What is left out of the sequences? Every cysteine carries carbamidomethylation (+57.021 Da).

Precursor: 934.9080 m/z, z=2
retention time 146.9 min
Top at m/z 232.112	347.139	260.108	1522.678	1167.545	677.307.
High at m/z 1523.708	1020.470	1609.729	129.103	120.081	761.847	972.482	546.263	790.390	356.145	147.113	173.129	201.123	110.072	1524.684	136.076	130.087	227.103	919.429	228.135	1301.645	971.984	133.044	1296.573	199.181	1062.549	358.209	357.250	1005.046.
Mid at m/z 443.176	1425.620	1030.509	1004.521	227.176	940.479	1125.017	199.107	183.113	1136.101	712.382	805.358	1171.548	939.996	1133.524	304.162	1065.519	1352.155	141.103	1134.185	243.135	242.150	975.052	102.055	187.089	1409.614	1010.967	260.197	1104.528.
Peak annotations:
m/z 304.162: y2
m/z 546.263: y4
m/z 677.307: y5
m/z 790.390: y6
m/z 919.429: y7
m/z 1020.470: y8
m/z 1167.545: y9
m/z 1296.573: y10
m/z 1425.620: y11
m/z 1522.678: y12
m/z 761.847: y12^2
m/z 1609.729: y13
m/z 805.358: y13^2
m/z 260.108: b2
m/z 347.139: b3
m/z 133.044: a1
m/z 232.112: a2
m/z 199.107: PE-CO internal
m/z 227.103: PE internal
m/z 243.135: EI internal
m/z 356.145: PEE internal
m/z 443.176: SPEE internal
m/z 102.055: immonium E
m/z 120.081: immonium F
Matches:
1. CVSPEEFTEIMNQRE: 99%
Mods: only the fixed ones
Molecular formula: C77H121N21O29S2
Calculated monoisotopic mass: 1867.8080 Da
Precursor mass error: -3.5 ppm
Intensity explained: 56%
Backbone bonds with an ion: 11 of 14

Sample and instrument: Source species: Homo sapiens. Recorded for this sample: method: Q Exactive, LC-MS/MS. Fragmentation | HCD.